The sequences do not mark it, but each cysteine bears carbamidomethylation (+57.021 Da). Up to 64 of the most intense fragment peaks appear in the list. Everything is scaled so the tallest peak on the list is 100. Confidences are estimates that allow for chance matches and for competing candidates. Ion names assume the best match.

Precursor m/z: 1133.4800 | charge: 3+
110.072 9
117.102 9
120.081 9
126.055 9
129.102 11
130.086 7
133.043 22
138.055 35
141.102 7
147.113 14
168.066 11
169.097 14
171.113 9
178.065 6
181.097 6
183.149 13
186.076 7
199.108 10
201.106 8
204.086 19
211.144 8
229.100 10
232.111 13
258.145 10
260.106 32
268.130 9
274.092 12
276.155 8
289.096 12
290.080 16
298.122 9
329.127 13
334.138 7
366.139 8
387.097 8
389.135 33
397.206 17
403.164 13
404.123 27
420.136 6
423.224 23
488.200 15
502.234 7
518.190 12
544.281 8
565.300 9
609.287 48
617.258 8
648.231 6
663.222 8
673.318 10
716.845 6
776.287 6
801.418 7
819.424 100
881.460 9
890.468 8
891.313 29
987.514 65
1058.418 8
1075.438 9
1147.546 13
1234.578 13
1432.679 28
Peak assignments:
* 120.081 = immonium F
* 129.102 = y1-H2O
* 130.086 = y1-NH3
* 133.043 = immonium C(cam)
* 141.102 = internal PA-CO
* 147.113 = y1
* 169.097 = internal PA
* 171.113 = internal IG
* 181.097 = internal TP-H2O
* 183.149 = internal PI-CO
* 199.108 = internal TP
* 201.106 = internal PM-CO
* 211.144 = internal PI
* 229.100 = internal PM
* 232.111 = a2
* 258.145 = y2-H2O
* 260.106 = b2
* 276.155 = y2
* 289.096 = internal CQ
* 290.080 = internal CE
* 329.127 = internal CPA
* 334.138 = internal GEF
* 397.206 = internal PIGE
* 403.164 = internal CEL
* 404.123 = internal CQD
* 420.136 = internal CVC
* 423.224 = y3
* 488.200 = internal PMCV
* 502.234 = b4
* 518.190 = internal CELD
* 565.300 = internal PAPIGE
* 609.287 = y5
* 617.258 = b5
* 648.231 = internal PMCVC
* 673.318 = internal PIGEFE
* 716.845 = y13(2+)
* 776.287 = internal PMCVCQ
* 801.418 = y7-H2O
* 819.424 = y7
* 890.468 = y8
* 987.514 = y9
* 1058.418 = b9-NH3
* 1075.438 = b9
* 1147.546 = y10
* 1234.578 = y11
* 1432.679 = y13
Sequence: VCELDENNTPMCVCQDPTSCPAPIGEFEK picked at isotope +1 - probable, 90%
Formula: C139H217N37O52S5
Bonds covered: 14 of 28
Source protein: SPARC (SPARC, P09486)
Position in protein: 82-110
Precursor neutral mass: 3397.418 Da (M+1 peak)
Order not fixed by the main ion series: V1-C2, E3-L4, E6-T9, P10-D16, P17-T18, P23-I24, G25-E26

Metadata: Sample from Homo sapiens. The sample: material: cell culture supernatant; extract: secreted protein fraction; treatment: interleukin 1-beta; method: data-dependent LC-MS/MS, Q Exactive, label-free. The peptides come from proteins digested with trypsin. How were the ions fragmented? By HCD.